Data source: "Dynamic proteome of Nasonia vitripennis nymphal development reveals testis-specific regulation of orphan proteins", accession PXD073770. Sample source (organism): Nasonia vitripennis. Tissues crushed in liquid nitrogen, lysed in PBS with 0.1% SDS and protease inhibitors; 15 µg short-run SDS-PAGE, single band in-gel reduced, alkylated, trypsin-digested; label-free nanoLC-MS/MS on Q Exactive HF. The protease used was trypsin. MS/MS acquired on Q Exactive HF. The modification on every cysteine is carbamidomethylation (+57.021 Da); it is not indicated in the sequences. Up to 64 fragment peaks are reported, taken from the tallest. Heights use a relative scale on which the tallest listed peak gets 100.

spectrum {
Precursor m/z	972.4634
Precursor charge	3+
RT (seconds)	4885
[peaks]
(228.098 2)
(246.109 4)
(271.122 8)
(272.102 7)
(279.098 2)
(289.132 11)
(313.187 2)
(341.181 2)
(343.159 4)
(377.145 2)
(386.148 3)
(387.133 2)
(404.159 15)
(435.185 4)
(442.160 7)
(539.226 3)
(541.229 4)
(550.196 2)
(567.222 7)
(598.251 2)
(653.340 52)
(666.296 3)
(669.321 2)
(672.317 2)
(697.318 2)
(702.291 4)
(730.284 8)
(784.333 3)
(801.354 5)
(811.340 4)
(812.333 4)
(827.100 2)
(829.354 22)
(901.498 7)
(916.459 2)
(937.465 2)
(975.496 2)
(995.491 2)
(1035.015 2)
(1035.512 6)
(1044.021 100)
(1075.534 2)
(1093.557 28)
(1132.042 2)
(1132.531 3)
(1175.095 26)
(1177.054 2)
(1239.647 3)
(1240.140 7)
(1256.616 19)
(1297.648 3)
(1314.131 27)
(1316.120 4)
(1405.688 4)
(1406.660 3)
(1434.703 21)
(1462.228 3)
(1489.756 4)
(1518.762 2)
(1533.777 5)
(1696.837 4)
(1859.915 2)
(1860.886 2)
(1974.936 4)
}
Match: CKDYYVPSALQLFSTSMRDPAFYR, highly likely
Calculated mass: 2914.3782 Da
Precursor mass error: -3.4 ppm
Bonds covered: 9 of 23
Measured neutral mass: 2914.368 Da
Annotation:
y5: 653.340
y15^2: 916.459
y17^2: 995.491
y18^2: 1044.021
y19^2: 1093.557
y20^2: 1175.095
y21^2: 1256.616
y22^2: 1314.131
b2: 289.132
b3: 404.159
b4: 567.222
b5: 730.284
b6: 829.354
b16: 1860.886
y18-H2O^2: 1035.015
y18-NH3^2: 1035.512
b2-H2O: 271.122
b2-NH3: 272.102
b3-H2O: 386.148
b3-NH3: 387.133
b4-NH3: 550.196
b6-H2O: 811.340
b6-NH3: 812.333
a4: 539.226
a5: 702.291
a6: 801.354
internal DY: 279.098
internal ALQ: 313.187
internal DYY: 442.160
internal DYYV: 541.229